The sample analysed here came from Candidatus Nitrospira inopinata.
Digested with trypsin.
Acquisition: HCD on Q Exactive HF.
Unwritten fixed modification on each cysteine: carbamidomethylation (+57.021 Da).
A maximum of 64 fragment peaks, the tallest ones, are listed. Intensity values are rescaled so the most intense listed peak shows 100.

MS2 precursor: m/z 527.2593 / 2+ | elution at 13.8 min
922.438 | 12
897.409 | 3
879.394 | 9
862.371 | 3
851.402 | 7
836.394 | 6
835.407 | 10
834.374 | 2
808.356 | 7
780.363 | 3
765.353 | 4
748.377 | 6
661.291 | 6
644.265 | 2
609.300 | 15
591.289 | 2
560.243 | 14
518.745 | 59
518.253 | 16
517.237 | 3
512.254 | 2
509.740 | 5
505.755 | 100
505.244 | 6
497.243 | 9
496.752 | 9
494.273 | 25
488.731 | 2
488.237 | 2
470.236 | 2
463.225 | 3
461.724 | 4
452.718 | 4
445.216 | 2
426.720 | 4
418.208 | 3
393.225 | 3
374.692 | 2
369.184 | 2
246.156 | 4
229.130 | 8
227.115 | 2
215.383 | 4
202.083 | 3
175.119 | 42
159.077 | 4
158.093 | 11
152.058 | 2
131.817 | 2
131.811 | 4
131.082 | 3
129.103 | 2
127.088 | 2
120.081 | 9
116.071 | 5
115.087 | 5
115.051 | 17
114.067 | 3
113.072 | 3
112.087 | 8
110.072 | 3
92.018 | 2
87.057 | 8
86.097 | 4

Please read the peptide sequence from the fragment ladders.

The precursor, m/z 527.2593 with charge state 2+, has neutral mass 1052.504 Da.

Stepping through the y ions from the C-terminus, beginning from water plus a proton (19.018):
y1 175.119: +156.101 = R
y2 246.156: +71.037 = A
y3 393.225: +147.069 = F
y4 494.273: +101.048 = T
y5 609.300: +115.027 = D
Mass difference, last y ion to MH+: 444.21 = a stretch that the mass alone does not identify

b series, N-terminal end first, starting from the mass of a proton (1.007):
b ion 115.051: +114.044 = a gap consistent with N, or G + G
b ion 202.083: +87.032 = S
b ion 445.216: +243.133 = tentatively D + K, or R + S, order unknown
b ion 560.243: +115.027 = D
b ion 661.291: +101.048 = T
b ion 808.356: +147.065 = F
b ion 879.394: +71.038 = A
Subtracting water and the last b ion from MH+: 156.11 = R

These singly charged ions give only part of the sequence: <gap 114.044>S<gap 243.133>DTFAR.

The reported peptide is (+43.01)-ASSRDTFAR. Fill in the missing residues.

114.044 Da is (+43.01)-A, whose residues add up to 114.043.
243.133 Da is SR, whose residues add up to 243.133.
Calculated mass 1052.500 Da; observed 1052.504 Da.

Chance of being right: 0.90
Fragment matches:
| m/z | ion |
|---|---|
| 175.119 | y1 |
| 246.156 | y2 |
| 393.225 | y3 |
| 494.273 | y4 |
| 609.300 | y5 |
| 426.720 | y7(2+) |
| 470.236 | y8(2+) |
| 115.051 | b1 |
| 202.083 | b2 |
| 445.216 | b4 |
| 560.243 | b5 |
| 661.291 | b6 |
| 808.356 | b7 |
| 879.394 | b8 |
| 158.093 | y1-NH3 |
| 229.130 | y2-NH3 |
| 591.289 | y5-H2O |
| 748.377 | y6-NH3 |
| 374.692 | y6-NH3(2+) |
| 835.407 | y7-NH3 |
| 418.208 | y7-NH3(2+) |
| 922.438 | y8-NH3 |
| 461.724 | y8-NH3(2+) |
| 644.265 | b6-NH3 |
| 862.371 | b8-NH3 |
| 87.057 | a1 |
| 780.363 | a7 |
| 851.402 | a8 |
| 518.253 | precursor-H2O(2+) |
| 518.745 | precursor-NH3(2+) |
| 112.087 | imm. R-NH3 |
| 120.081 | imm. F |